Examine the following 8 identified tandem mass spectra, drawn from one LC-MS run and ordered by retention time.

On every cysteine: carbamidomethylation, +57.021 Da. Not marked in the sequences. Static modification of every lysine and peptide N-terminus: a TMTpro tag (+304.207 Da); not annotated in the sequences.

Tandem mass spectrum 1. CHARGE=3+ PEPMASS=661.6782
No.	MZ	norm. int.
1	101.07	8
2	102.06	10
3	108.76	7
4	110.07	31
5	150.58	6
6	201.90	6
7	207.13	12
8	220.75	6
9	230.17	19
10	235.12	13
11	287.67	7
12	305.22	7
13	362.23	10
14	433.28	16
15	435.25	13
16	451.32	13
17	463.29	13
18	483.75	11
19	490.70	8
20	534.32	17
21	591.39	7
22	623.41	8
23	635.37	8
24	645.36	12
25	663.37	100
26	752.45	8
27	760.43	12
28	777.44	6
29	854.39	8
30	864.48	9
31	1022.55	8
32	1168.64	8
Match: GTAEPHSASDAGM[+15.9949]K (probable)
Modified residues: oxidation on M13
Chemical formula: C70[13C]14H137N19[15N]4O29S
Precursor mass error: +5.2 ppm
Matched intensity: 65%
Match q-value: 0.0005
Fragment ions: b4 (663.37), H immonium (110.07), b3 (534.32), internal PH (235.12), y1 (451.32), b2 (463.29), internal PH-CO (207.13), b5 (760.43), b4-H2O (645.36), b7-H2O²⁺ (483.75), b1 (362.23), E immonium (102.06), y6-CH4SO (864.48), y8-CH4SO (1022.55), tag ion (305.22)

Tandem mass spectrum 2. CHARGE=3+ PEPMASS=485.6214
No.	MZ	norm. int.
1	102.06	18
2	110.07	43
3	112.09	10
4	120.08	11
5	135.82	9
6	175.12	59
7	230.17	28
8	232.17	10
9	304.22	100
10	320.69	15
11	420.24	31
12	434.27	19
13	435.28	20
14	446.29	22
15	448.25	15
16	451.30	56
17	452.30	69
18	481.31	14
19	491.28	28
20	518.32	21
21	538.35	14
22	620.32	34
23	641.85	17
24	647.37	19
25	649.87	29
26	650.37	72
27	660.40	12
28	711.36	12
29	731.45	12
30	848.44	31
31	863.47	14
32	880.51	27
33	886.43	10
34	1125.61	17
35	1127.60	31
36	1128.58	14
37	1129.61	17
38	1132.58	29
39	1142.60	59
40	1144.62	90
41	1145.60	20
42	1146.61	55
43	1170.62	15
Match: DAELDKR (probable)
Modified residues: only the fixed ones
Chemical formula: C50[13C]14H109N13[15N]4O20
Precursor mass error: +2.6 ppm
Matched intensity: 27%
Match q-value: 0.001
Fragment ions: y2²⁺ (304.22), y1 (175.12), b3 (620.32), b1 (420.24), b5 (848.44), b2 (491.28), y6²⁺ (518.32), E immonium (102.06), R-NH3 immonium (112.09)

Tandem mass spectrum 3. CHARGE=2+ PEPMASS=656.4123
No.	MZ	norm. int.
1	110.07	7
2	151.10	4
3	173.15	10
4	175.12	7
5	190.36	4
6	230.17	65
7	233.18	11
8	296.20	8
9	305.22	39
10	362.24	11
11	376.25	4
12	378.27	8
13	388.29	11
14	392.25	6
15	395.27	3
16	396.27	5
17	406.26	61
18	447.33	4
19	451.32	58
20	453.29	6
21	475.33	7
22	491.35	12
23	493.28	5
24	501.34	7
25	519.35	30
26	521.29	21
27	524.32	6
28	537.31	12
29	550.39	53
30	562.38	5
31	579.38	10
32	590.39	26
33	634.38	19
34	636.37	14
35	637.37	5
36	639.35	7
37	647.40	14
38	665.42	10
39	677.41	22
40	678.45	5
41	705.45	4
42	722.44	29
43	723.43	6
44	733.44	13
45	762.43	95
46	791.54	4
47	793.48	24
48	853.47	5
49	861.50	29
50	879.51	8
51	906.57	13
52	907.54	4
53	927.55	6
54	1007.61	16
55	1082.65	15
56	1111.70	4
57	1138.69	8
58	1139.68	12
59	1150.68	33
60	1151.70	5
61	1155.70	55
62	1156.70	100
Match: TLAGDVK (secure)
Modified residues: only the fixed ones
Chemical formula: C46[13C]14H104N10[15N]4O17
Precursor mass error: +3.5 ppm
Matched intensity: 46%
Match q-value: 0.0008
Fragment ions: b5 (762.43), b1 (406.26), y1 (451.32), y2 (550.39), tag ion (305.22), b2 (519.35), y4 (722.44), b6 (861.50), b3 (590.39), y5 (793.48), b4 (647.40), y6 (906.57), a2 (491.35), y3 (665.42), a1 (378.27), b2-H2O (501.34)

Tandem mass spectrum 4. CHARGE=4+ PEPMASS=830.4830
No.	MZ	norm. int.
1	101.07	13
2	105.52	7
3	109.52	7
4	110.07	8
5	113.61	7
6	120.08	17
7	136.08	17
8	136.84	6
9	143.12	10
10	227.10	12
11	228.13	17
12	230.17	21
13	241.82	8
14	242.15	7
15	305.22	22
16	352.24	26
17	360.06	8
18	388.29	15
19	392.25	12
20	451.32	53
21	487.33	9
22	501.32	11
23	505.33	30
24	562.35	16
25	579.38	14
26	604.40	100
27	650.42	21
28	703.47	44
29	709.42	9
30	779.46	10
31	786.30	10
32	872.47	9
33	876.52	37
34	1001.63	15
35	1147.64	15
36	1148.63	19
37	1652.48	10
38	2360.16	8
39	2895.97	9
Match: SIVVQIGIADYFKEPSSPEAQK (probable)
Modified residues: only the fixed ones
Chemical formula: C133[13C]21H247N29[15N]6O44
Precursor mass error: +10.1 ppm
Matched intensity: 73%
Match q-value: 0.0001
Fragment ions: b3 (604.40), y1 (451.32), b4 (703.47), y5 (876.52), b2 (505.33), tag ion (305.22), y3 (650.42), y8 13C (1148.63), internal VQ (228.13), F immonium (120.08), Y immonium (136.08), y2-NH3 (562.35), b7 (1001.63), y8 (1147.64), y2 (579.38), Q immonium (101.07), b1 (392.25), internal EP (227.10), y4 (779.46), b2-H2O (487.33), internal QI (242.15)

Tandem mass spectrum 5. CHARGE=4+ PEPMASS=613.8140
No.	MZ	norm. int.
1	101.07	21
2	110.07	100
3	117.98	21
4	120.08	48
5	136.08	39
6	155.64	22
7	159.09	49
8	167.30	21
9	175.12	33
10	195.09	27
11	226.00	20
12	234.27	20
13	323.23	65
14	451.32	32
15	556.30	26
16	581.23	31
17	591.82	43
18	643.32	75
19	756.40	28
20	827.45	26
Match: HGEQEPSLWEQALSYFAR (probable)
Modified residues: only the fixed ones
Chemical formula: C105[13C]7H163N27[15N]2O33
Precursor mass error: +5.1 ppm
Matched intensity: 65%
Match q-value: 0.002
Fragment ions: H immonium (110.07), y5 (643.32), W immonium (159.09), F immonium (120.08), b8²⁺ (591.82), Y immonium (136.08), y1 (175.12), b4 (756.40), y7 (827.45), y4 (556.30), Q immonium (101.07)

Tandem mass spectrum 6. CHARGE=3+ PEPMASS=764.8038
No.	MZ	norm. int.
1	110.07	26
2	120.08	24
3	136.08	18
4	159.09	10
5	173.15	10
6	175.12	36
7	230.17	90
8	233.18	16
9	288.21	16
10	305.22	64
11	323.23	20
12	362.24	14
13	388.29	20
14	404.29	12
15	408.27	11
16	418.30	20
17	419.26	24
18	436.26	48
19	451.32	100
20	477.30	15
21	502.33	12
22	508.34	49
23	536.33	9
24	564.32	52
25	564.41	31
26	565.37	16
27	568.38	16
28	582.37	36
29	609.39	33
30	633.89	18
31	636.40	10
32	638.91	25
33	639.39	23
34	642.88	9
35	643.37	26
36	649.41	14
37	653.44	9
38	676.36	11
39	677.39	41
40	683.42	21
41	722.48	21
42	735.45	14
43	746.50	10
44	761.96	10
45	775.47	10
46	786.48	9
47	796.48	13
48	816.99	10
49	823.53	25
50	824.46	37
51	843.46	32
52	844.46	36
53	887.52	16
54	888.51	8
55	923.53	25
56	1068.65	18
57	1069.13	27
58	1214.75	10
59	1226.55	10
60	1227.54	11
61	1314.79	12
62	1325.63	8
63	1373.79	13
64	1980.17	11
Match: GGMQIFVKTLTGK (secure)
Modified residues: only the fixed ones
Chemical formula: C86[13C]21H181N19[15N]6O26S
Precursor mass error: +1.7 ppm
Matched intensity: 25%
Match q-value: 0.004
Fragment ions: y1 (451.32), tag ion (305.22), y2 (508.34), y3 (609.39), y5 (823.53), F immonium (120.08), b2 (419.26), y4 (722.48), b8²⁺ (735.45), b1 (362.24)

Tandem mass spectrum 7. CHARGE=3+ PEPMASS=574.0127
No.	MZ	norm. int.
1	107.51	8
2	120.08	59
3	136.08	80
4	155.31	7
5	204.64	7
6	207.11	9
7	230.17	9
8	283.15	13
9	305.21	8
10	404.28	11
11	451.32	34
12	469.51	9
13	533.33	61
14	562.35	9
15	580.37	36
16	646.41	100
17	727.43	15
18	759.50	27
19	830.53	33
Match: VELIAYFEK (secure)
Modified residues: only the fixed ones
Chemical formula: C70[13C]14H132N12[15N]4O21
Precursor mass error: +3.4 ppm
Matched intensity: 88%
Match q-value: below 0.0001
Fragment ions: b3 (646.41), Y immonium (136.08), b2 (533.33), F immonium (120.08), y2 (580.37), y1 (451.32), b5 (830.53), b4 (759.50), y3 (727.43), b1 (404.28), y2-H2O (562.35), tag ion (305.21)

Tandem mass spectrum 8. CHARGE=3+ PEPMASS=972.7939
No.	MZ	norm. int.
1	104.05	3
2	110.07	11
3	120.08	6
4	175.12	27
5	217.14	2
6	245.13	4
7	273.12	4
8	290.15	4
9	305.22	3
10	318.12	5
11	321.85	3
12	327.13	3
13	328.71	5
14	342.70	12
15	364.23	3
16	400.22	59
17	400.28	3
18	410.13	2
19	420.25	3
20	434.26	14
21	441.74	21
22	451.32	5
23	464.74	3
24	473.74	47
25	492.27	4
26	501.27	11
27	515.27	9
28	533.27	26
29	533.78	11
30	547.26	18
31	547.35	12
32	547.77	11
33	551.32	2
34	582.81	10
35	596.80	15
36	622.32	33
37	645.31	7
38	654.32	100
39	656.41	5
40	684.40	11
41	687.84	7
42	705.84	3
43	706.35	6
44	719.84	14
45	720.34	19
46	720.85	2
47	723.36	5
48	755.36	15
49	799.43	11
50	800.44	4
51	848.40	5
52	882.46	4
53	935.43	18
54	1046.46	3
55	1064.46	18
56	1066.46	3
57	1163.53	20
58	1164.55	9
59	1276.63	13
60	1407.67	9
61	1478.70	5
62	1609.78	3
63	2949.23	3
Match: ELHDM[+15.9949]FVDMAMLVESQGEMIDR (secure)
Modified residues: oxidation on M5
Chemical formula: C117[13C]7H199N29[15N]2O41S4
Precursor mass error: +3.4 ppm
Matched intensity: 68%
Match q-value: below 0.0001
Fragment ions: b8²⁺ (654.32), b4²⁺ (400.22), b5²⁺ (473.74), y1 (175.12), y10 (1163.53), y6 (720.34), y9 (1064.46), y8 (935.43), b7²⁺ (596.80), b10²⁺ (755.36), b1 (434.26), b9²⁺ (719.84), y11 (1276.63), b2 (547.35), b3²⁺ (342.70), b4 (799.43), H immonium (110.07), b3 (684.40), y12 (1407.67), y5-H2O (645.31), F immonium (120.08), y7 (848.40), y13 (1478.70), a3 (656.41), internal DMA (318.12), internal ML (245.13), y2-NH3 (273.12), y2 (290.15), M immonium (104.05), y9-H2O (1046.46), b5-H2O²⁺ (464.74), tag ion (305.22), internal ML-CO (217.14)

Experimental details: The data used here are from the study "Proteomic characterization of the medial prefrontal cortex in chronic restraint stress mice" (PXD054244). The sample analysed here came from Mus musculus. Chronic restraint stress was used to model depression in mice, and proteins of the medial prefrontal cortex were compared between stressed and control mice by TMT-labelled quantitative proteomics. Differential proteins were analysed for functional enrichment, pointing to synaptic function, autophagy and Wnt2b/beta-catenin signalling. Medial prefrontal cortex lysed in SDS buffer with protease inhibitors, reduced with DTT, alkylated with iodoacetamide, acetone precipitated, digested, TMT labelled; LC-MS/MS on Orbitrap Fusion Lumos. Sample conditions: material: medial prefrontal cortex. Digest: trypsin. For these measurements the instrument was Orbitrap Fusion Lumos.